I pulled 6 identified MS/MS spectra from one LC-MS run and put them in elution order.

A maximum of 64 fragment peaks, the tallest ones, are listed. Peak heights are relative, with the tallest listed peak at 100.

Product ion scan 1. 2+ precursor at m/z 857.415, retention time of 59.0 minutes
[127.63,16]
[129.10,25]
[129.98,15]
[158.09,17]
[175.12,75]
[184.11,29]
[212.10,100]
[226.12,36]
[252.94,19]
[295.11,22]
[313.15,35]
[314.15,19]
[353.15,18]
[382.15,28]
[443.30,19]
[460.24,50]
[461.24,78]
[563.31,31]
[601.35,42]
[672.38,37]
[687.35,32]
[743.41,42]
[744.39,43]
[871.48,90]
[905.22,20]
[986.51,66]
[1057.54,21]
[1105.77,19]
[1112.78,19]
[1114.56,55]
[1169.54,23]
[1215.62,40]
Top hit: EGTPNTGADGAAAGGGALAR
Estimated confidence: strong
Assignments:
158.09: y1-NH3
175.12: y1
184.11: int. PN-CO
212.10: int. PN
313.15: int. TPN
601.35: y7
672.38: y8
743.41: y9
871.48: y11
986.51: y12
1057.54: y13
1114.56: y14
1215.62: y15

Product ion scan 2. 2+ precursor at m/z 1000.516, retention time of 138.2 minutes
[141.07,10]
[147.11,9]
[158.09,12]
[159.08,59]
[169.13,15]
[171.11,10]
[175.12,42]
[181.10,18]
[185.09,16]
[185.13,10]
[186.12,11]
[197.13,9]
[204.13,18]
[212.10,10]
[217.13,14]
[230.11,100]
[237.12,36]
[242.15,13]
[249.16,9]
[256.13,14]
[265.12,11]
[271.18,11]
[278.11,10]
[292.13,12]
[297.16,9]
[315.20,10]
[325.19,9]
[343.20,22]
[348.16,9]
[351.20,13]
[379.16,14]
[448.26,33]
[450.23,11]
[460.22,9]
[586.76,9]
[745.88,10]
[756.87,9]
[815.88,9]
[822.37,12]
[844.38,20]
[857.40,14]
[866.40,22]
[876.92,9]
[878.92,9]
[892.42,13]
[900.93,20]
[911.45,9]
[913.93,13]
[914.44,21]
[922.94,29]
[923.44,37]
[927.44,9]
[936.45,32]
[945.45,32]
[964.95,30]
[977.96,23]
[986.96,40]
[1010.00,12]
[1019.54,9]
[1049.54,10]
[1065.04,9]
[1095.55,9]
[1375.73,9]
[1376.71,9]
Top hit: TYGGVFPGTTTLNTAAPFGK
Estimated confidence: strong
Assignments:
147.11: y1
186.12: y2-H2O
204.13: y2
237.12: a2
265.12: b2
351.20: y3
379.16: b4
448.26: y4
460.22: b5-H2O
1375.73: y14

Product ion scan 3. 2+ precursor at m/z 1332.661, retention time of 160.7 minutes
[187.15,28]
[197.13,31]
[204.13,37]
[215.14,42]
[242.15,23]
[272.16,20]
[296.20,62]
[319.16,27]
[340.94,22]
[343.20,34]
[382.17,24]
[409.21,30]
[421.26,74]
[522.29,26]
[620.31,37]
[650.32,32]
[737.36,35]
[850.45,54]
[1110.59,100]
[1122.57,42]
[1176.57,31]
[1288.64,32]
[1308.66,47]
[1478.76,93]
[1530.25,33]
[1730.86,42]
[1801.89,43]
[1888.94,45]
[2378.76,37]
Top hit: ITVAAQQSAHDAVM(+15.99)DFILSGGDFVR
Estimated confidence: strong
Assignments:
187.15: a2
197.13: b2-H2O
215.14: b2
242.15: int. VAA
272.16: int. TVA
296.20: b3-H2O
343.20: int. TVAA
421.26: y3
650.32: y6
737.36: y7
850.45: y8
1110.59: y10
1122.57: b11
1176.57: b12-NH3
1308.66: y12-CH4SO
1478.76: y14-CH4SO
1730.86: y16-CH4SO
1801.89: y17-CH4SO

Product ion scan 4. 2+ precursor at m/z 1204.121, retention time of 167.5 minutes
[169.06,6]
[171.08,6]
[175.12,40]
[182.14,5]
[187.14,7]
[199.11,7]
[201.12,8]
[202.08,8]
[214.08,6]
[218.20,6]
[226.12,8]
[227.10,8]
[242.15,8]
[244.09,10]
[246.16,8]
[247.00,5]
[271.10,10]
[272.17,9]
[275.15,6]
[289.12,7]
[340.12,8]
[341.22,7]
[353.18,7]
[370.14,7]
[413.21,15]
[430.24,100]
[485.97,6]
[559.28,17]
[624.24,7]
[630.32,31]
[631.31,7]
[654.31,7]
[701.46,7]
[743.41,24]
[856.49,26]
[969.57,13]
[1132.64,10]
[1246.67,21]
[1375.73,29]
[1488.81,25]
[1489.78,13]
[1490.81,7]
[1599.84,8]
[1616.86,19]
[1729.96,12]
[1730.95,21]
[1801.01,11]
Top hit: SGGSSSGSALQLENYLLLAEPSAR
Estimated confidence: very strong
Assignments:
175.12: y1
199.11: int. EP-CO
202.08: b3
227.10: int. EP
242.15: int. LQ
244.09: int. EN
246.16: y2
271.10: b4-H2O
289.12: b4
413.21: y4-NH3
430.24: y4
559.28: y5
630.32: y6
743.41: y7
856.49: y8
969.57: y9
1132.64: y10
1246.67: y11
1375.73: y12
1488.81: y13
1599.84: y14-NH3
1616.86: y14
1729.96: y15
1730.95: y15 M+1
1801.01: y16

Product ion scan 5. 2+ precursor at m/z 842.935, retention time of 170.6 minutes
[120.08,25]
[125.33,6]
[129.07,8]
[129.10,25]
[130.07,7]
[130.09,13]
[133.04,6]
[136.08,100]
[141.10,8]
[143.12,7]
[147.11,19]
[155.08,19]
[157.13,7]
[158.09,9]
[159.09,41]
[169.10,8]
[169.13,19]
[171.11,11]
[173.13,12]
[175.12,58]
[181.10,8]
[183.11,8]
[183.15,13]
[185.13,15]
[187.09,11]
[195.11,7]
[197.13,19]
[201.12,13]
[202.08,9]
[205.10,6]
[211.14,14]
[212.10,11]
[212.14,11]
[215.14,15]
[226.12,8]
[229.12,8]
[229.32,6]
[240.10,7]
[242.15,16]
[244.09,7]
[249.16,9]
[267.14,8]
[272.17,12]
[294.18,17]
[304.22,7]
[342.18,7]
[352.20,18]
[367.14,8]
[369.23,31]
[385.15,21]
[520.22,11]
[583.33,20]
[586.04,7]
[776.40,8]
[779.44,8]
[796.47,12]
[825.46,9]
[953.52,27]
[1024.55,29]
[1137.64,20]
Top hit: (-17.03)-QSWYLAGALEHSLAR
Estimated confidence: very strong
Assignments:
136.08: Y immonium
158.09: y1-NH3
159.09: W immonium
175.12: y1
242.15: int. LAG
367.14: b3-H2O
385.15: b3
583.33: y5
825.46: y7
953.52: y9
1024.55: y10
1137.64: y11

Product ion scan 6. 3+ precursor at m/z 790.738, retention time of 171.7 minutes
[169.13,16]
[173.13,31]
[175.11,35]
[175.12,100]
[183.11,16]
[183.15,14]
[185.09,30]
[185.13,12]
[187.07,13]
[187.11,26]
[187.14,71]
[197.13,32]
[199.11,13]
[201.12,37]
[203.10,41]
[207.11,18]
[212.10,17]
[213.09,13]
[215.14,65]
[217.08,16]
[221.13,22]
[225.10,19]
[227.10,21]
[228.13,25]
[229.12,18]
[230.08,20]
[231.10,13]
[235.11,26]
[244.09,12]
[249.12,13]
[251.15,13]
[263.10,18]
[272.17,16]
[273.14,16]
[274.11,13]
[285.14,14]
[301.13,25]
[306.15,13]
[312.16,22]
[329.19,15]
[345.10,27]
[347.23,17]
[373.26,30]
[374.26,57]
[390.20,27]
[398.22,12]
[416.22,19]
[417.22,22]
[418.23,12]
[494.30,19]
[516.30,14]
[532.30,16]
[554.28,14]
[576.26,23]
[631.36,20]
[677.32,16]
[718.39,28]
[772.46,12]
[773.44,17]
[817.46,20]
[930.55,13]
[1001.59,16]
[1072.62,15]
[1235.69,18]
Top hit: TTFDNDLTVQYAALVSHFTVK
Estimated confidence: very strong
Assignments:
175.11: a2
185.09: b2-H2O
203.10: b2
347.23: y3
494.30: y4
631.36: y5
718.39: y6
817.46: y7
930.55: y8
1001.59: y9
1072.62: y10
1235.69: y11

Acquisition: The biological source of the sample is Chlamydomonas reinhardtii. The study characterises the ciliary glycocalyx of Chlamydomonas reinhardtii, whose main component is the mucin-like glycoprotein FMG1B, using cryo-EM, cryo-ET and proteomics, and compares wild type with fmg1b and fmg1a-fmg1b mutants. The runs deposited here are in-source CID LC-MS/MS analyses of isolated cilia from the wild-type strain, used to identify N-glycosites of FMG1B. Experimental condition: strain: M32; genotype: wild type; material: isolated cilia. The peptides come from proteins digested with trypsin. Recorded with HCD fragmentation (instrument: Q Exactive HF).